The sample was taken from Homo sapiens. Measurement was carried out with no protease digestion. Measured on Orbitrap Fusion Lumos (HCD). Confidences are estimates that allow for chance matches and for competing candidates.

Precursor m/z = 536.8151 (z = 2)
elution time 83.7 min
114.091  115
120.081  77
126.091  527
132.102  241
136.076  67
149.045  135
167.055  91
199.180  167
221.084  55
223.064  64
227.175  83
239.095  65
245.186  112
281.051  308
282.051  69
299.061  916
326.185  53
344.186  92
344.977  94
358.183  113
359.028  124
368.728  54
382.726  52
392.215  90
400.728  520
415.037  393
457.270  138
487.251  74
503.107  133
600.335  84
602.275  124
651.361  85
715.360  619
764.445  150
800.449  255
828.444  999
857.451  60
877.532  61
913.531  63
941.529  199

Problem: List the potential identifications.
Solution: LLFHGM[Oxidation]LLL 0.99

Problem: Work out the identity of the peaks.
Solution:
132.102 → y1
245.186 → y2
227.175 → b2
715.360 → b6
358.183 → b6(2+)
828.444 → b7
941.529 → b8
114.091 → y1-H2O
651.361 → b6-CH4SO
764.445 → b7-CH4SO
877.532 → b8-CH4SO
199.180 → a2
800.449 → a7
913.531 → a8
120.081 → immonium F

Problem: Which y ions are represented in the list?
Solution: y1 and y2.

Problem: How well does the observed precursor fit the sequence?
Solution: The theoretical value, m/z 536.8148, yields a relative error of +0.5 ppm.

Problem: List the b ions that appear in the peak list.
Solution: b2, b6, b7 and b8.